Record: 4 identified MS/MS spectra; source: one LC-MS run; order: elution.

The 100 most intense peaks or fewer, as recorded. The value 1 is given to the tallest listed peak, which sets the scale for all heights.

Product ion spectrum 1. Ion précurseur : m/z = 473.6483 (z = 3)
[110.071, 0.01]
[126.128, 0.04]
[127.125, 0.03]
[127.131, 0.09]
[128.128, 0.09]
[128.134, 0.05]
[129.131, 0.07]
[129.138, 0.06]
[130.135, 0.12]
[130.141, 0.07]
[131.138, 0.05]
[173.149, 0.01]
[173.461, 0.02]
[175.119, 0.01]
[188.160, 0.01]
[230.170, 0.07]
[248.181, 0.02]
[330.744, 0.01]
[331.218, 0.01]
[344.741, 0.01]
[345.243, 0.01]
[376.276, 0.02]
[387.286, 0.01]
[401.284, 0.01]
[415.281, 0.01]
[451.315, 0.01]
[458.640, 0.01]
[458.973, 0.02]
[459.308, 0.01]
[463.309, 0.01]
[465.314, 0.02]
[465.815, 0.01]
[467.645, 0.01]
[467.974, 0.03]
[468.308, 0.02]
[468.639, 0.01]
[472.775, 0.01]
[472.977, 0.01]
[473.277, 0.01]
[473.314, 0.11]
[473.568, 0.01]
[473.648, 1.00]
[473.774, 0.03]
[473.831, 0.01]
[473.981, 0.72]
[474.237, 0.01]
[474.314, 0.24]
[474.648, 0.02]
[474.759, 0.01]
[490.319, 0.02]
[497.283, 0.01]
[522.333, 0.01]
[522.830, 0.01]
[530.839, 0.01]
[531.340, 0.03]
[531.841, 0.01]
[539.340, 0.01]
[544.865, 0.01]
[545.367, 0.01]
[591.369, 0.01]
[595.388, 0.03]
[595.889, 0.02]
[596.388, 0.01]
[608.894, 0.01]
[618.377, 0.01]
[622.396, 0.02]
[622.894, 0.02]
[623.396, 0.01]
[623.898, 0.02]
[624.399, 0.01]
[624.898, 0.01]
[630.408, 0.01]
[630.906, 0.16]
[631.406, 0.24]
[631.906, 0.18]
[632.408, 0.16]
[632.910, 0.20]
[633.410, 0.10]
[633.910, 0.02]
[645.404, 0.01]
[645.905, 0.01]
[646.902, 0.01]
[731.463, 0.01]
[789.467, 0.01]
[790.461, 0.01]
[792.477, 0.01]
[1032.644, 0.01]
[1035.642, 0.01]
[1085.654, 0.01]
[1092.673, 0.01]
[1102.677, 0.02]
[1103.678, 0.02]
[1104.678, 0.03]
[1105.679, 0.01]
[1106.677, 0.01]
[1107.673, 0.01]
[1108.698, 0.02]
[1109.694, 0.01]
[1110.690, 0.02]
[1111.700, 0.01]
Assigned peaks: 175.119 is y_1 +R, 344.741 is y_3^2+ +RK(tmt), 401.284 is y_4^2+ +L, 465.314 is y_5^2+ +Q, 490.319 is b_2 +(tmt)-FL, 618.377 is b_3 +Q, 731.463 is b_4 +L, 467.645 is parent-H2O^3+, 467.974 is parent-NH3^3+, 473.648 is parent^3+, 230.170 is cleaved tag, 126.128 is reporter ion, 127.125 is reporter ion, 127.131 is reporter ion, 128.128 is reporter ion, 128.134 is reporter ion, 129.131 is reporter ion, 129.138 is reporter ion, 130.135 is reporter ion, 130.141 is reporter ion, 131.138 is reporter ion, 345.243 is y_3^2+ 13C, 465.815 is y_5^2+ 13C, 468.308 is parent-NH3^3+ 13C, 468.639 is parent-NH3^3+ 13C2, 473.981 is parent^3+ 13C, 474.314 is parent^3+ 13C2, 474.648 is parent^3+ 13C3
Proposed peptides:
- (tmt)-FLQLRK(tmt)R (strong)
Precursor error: -4.0 ppm | Bond coverage: 4 of 6 | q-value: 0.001 | Protein match: Toll-like receptor 7 (TLR7, Q9NYK1) | Measured neutral mass: 1417.923 Da

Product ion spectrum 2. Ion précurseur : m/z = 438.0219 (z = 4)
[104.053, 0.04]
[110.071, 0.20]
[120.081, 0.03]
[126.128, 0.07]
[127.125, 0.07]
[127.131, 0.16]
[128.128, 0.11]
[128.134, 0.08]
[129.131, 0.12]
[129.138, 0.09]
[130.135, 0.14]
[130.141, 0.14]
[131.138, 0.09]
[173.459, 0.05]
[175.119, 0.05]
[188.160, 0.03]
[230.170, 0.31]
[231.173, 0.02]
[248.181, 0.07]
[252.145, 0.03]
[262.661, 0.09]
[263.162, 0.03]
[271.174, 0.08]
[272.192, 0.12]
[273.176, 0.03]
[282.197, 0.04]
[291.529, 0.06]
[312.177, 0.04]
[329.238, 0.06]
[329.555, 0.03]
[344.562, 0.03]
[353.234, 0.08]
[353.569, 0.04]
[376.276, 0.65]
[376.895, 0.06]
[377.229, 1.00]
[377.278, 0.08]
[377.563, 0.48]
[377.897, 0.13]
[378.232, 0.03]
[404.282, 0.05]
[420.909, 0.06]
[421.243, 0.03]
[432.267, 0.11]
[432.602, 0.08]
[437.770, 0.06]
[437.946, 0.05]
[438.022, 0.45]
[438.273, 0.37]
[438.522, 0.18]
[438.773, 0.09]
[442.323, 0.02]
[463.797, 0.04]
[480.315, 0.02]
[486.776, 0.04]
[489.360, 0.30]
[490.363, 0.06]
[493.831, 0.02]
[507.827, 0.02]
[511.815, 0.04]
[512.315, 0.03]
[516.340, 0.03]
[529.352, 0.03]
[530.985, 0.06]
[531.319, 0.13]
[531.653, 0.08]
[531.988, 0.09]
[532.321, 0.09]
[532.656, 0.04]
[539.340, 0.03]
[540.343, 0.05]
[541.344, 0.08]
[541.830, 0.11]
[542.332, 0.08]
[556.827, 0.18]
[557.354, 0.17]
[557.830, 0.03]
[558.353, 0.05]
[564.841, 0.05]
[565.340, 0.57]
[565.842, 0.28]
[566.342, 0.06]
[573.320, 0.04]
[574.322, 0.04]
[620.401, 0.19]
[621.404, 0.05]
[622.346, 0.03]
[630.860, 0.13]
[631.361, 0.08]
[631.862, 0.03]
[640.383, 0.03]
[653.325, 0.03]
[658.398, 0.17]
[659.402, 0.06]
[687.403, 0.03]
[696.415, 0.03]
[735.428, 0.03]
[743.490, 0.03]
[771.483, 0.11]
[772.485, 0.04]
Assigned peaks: 376.276 is y_1 +K(tmt), 489.360 is y_2 +L, 620.401 is y_3 +M, 735.428 is y_4 +D, 291.529 is b_3^3+ +(tmt)-RK(tmt)E, 507.827 is b_5^2+ +AA, 565.340 is b_6^2+ +D, 377.229 is b_6^3+, 630.860 is b_7^2+ +M, 420.909 is b_7^3+, 687.403 is b_8^2+ +L, 463.797 is b_4-NH3^2+, 556.827 is b_6-NH3^2+, 622.346 is b_7-NH3^2+, 438.022 is parent^4+, 104.053 is immonium M, 230.170 is cleaved tag, 126.128 is reporter ion, 127.125 is reporter ion, 127.131 is reporter ion, 128.128 is reporter ion, 128.134 is reporter ion, 129.131 is reporter ion, 129.138 is reporter ion, 130.135 is reporter ion, 130.141 is reporter ion, 131.138 is reporter ion, 231.173 is cleaved tag 13C, 377.278 is y_1 13C, 377.563 is b_6^3+ 13C, 377.897 is b_6^3+ 13C2, 378.232 is b_6^3+ 13C3, 421.243 is b_7^3+ 13C, 438.273 is parent^4+ 13C, 438.522 is parent^4+ 13C2, 438.773 is parent^4+ 13C3, 490.363 is y_2 13C, 565.842 is b_6^2+ 13C, 566.342 is b_6^2+ 13C2, 621.404 is y_3 13C, 631.361 is b_7^2+ 13C, 631.862 is b_7^2+ 13C2
Proposed peptides:
- (tmt)-RK(tmt)EAADMLK(tmt) (strong)
Precursor error: -0.1 ppm | Bond coverage: 5 of 8 | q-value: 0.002 | Protein match: Dynamin-1-like protein (DNM1L, O00429) | Measured neutral mass: 1748.058 Da

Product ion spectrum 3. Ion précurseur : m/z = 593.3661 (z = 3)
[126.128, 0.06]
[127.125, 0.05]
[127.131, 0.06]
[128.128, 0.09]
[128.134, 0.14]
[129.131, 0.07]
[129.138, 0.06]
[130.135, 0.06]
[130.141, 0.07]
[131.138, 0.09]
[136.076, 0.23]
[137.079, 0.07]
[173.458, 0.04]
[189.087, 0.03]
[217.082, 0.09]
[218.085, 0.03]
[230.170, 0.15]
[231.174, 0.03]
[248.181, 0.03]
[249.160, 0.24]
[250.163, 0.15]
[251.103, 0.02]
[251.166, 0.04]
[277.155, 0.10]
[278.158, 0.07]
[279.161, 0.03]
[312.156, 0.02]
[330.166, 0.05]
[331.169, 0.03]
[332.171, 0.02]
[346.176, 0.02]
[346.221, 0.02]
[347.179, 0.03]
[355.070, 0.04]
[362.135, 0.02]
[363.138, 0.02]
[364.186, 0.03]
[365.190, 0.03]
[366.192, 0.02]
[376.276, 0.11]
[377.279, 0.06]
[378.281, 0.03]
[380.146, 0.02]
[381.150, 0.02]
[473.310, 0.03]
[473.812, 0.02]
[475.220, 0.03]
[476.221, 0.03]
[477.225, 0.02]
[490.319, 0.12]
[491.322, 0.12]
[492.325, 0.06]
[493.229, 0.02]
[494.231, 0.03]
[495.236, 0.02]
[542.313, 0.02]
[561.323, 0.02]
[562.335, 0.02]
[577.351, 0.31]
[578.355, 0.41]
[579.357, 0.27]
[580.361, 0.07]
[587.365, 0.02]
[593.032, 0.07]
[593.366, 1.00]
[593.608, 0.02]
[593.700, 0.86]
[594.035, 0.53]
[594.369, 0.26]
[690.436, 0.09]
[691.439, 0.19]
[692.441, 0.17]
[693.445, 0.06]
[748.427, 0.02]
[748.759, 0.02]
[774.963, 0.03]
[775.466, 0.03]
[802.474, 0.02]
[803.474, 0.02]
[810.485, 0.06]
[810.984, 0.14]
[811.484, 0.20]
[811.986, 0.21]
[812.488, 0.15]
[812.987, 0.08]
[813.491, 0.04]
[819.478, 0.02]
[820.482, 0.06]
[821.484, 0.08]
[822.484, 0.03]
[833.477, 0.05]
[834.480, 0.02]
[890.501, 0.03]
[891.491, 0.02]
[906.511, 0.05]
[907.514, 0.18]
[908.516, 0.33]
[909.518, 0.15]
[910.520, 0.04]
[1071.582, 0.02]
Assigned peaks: 376.276 is y_1 +K(tmt), 833.477 is y_5, 473.310 is b_5^2+, 587.365 is parent-H2O^3+, 593.366 is parent^3+, 230.170 is cleaved tag, 126.128 is reporter ion, 127.125 is reporter ion, 127.131 is reporter ion, 128.128 is reporter ion, 128.134 is reporter ion, 129.131 is reporter ion, 129.138 is reporter ion, 130.135 is reporter ion, 130.141 is reporter ion, 131.138 is reporter ion, 231.174 is cleaved tag 13C, 377.279 is y_1 13C, 378.281 is y_1 13C2, 473.812 is b_5^2+ 13C, 593.700 is parent^3+ 13C, 594.035 is parent^3+ 13C2, 594.369 is parent^3+ 13C3, 834.480 is y_5 13C
Proposed peptides:
- (tmt)-SAISK(tmt)PTC(cam)VK(tmt) (strong)
Precursor error: +1.4 ppm | Bond coverage: 2 of 9 | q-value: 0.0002 | Protein match: X-linked retinitis pigmentosa GTPase regulator (RPGR, Q92834) | Measured neutral mass: 1777.076 Da

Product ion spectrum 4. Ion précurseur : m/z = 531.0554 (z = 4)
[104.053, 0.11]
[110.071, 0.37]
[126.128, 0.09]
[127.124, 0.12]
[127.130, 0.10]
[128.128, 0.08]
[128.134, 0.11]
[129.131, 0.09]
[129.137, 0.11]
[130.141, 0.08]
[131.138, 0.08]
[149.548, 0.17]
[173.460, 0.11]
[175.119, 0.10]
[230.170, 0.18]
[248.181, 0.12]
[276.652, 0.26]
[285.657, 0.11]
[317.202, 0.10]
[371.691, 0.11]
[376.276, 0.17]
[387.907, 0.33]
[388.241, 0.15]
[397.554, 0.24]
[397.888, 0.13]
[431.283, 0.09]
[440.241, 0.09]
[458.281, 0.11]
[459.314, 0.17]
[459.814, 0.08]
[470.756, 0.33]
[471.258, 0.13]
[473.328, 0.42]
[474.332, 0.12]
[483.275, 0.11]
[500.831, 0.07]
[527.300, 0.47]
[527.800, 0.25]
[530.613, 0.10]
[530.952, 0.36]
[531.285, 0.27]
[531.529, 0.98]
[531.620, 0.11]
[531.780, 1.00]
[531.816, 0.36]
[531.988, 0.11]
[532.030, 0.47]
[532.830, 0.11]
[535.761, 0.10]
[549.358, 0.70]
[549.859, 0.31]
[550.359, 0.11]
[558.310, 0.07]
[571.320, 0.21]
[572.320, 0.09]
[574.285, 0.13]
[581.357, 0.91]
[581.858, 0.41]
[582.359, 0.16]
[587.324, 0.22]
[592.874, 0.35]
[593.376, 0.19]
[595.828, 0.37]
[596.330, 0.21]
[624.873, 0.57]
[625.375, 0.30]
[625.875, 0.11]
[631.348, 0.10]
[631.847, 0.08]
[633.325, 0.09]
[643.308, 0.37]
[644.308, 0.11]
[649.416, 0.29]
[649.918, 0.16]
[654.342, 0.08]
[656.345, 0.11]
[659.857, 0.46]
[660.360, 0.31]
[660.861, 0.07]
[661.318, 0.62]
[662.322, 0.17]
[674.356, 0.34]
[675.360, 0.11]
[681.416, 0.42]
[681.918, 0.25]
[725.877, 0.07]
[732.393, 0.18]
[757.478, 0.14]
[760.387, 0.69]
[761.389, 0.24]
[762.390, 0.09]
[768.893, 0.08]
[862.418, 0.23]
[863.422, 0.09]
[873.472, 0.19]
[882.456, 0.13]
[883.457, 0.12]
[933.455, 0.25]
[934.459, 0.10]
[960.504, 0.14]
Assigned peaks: 376.276 is y_1 +K(tmt), 473.328 is y_2 +P, 459.314 is y_4^2+ +SK(tmt), 532.830 is y_5^2+ +M(ox), 581.357 is y_6^2+ +P, 387.907 is y_6^3+, 624.873 is y_7^2+ +S, 681.416 is y_8^2+ +L, 317.202 is b_1 +(tmt)-S, 574.285 is b_3 +PC(cam), 661.318 is b_4 +S, 760.387 is b_5 +V, 873.472 is b_6 +L, 960.504 is b_7 +S, 500.831 is y_5-CH4SO^2+, 549.358 is y_6-CH4SO^2+, 592.874 is y_7-CH4SO^2+, 649.416 is y_8-CH4SO^2+, 643.308 is b_4-H2O, 633.325 is a_4, 732.393 is a_5, 644.308 is internal PC(cam)SVLS, 104.053 is immonium M, 230.170 is cleaved tag, 126.128 is reporter ion, 127.124 is reporter ion, 127.130 is reporter ion, 128.128 is reporter ion, 128.134 is reporter ion, 129.131 is reporter ion, 129.137 is reporter ion, 130.141 is reporter ion, 131.138 is reporter ion, 388.241 is y_6^3+ 13C, 459.814 is y_4^2+ 13C, 474.332 is y_2 13C, 549.859 is y_6-CH4SO^2+ 13C, 550.359 is y_6-CH4SO^2+ 13C2, 581.858 is y_6^2+ 13C, 582.359 is y_6^2+ 13C2, 593.376 is y_7-CH4SO^2+ 13C, 625.375 is y_7^2+ 13C, 625.875 is y_7^2+ 13C2, 649.918 is y_8-CH4SO^2+ 13C, 662.322 is b_4 13C, 681.918 is y_8^2+ 13C, 761.389 is b_5 13C, 762.390 is b_5 13C2
Proposed peptides:
- (tmt)-SPC(cam)SVLSPM(ox)SK(tmt)PK(tmt) (very strong)
Precursor error: -0.8 ppm | Bond coverage: 10 of 12 | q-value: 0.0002 | Protein match: Ciliary microtubule inner protein 2A (CIMIP2A, Q6J272) | Measured neutral mass: 2120.192 Da

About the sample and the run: The biological material was derived from Homo sapiens. The sample: material: sperm from semen; clinical group: normal. Enzyme: trypsin. The peptide ions were fragmented by HCD; the mass spectrometer was Orbitrap Fusion.